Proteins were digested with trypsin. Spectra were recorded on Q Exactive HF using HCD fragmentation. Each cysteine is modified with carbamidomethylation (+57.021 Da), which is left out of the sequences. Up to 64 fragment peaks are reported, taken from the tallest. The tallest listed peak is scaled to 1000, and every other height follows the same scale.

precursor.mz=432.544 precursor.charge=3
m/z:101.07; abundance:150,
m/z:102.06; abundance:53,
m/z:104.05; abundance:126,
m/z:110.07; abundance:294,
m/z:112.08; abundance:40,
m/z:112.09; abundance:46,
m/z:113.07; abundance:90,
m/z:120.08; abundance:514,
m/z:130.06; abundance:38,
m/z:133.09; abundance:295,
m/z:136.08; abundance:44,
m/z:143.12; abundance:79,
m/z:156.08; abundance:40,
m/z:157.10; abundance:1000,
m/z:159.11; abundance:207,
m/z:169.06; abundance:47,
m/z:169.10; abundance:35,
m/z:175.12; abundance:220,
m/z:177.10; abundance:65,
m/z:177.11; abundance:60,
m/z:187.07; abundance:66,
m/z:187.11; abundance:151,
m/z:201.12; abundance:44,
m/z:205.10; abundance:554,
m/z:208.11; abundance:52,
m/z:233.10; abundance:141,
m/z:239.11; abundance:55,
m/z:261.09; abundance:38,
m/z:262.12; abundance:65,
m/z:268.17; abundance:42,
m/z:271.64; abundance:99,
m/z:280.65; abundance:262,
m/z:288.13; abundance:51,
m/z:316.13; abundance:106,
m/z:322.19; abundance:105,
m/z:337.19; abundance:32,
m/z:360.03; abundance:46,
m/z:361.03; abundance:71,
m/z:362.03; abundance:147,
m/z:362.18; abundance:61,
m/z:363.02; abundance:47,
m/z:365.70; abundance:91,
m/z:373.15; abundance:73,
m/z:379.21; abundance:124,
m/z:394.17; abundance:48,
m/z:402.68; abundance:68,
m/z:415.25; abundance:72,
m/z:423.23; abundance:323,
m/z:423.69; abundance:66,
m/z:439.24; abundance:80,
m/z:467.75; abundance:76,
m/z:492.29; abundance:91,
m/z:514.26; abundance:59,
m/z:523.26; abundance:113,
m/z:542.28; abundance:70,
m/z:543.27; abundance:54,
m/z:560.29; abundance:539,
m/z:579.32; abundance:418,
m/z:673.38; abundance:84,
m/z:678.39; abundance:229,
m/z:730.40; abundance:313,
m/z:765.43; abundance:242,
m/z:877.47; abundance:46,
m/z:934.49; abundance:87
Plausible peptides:
* TMEGFGIHTFR (99%)
Calculated monoisotopic mass: 1294.6128 Da
Share of listed intensity explained: 50%
Cleavages seen: 9 of 10
Measured neutral mass: 1294.610 Da
Order not fixed by the main ion series: T1-M2
Ion assignments: 175.12 (y1), 322.19 (y2), 423.23 (y3), 560.29 (y4), 280.65 (y4++), 673.38 (y5), 337.19 (y5++), 730.40 (y6), 365.70 (y6++), 877.47 (y7), 439.24 (y7++), 934.49 (y8), 467.75 (y8++), 233.10 (b2), 542.28 (y4-H2O), 271.64 (y4-H2O++), 523.26 (y9-H2O++), 205.10 (a2), 169.06 (EG-H2O internal), 187.07 (EG internal), 239.11 (HT internal), 261.09 (ME internal), 262.12 (GFG internal), 102.06 (immonium E), 104.05 (immonium M), 110.07 (immonium H), 112.09 (immonium R-NH3), 120.08 (immonium F)